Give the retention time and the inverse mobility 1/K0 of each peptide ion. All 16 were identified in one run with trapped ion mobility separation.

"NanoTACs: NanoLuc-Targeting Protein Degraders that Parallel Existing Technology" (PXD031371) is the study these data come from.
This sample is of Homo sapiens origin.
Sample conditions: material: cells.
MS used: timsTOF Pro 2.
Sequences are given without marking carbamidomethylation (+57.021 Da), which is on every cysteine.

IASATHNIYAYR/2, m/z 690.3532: 44.7 min, 1/K0 0.977
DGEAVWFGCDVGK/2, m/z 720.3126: 83.3 min, 1/K0 0.940
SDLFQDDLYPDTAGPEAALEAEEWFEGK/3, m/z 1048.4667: 113.9 min, 1/K0 1.074
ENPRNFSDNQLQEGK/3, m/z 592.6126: 42.4 min, 1/K0 0.785
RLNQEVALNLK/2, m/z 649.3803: 52.5 min, 1/K0 0.955
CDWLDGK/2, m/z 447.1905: 53.0 min, 1/K0 0.778
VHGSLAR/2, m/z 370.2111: 11.1 min, 1/K0 0.714
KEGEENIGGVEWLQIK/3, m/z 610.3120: 85.1 min, 1/K0 0.808
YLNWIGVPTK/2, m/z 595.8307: 84.9 min, 1/K0 0.875
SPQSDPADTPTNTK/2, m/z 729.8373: 17.2 min, 1/K0 0.949
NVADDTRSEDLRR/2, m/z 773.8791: 34.0 min, 1/K0 1.006
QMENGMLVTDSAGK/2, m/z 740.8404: 53.1 min, 1/K0 0.984
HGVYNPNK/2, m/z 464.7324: 11.2 min, 1/K0 0.798
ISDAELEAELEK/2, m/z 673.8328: 74.9 min, 1/K0 0.939
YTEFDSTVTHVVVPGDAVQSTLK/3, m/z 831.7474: 89.0 min, 1/K0 0.942
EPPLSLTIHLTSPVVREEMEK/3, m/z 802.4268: 90.0 min, 1/K0 1.023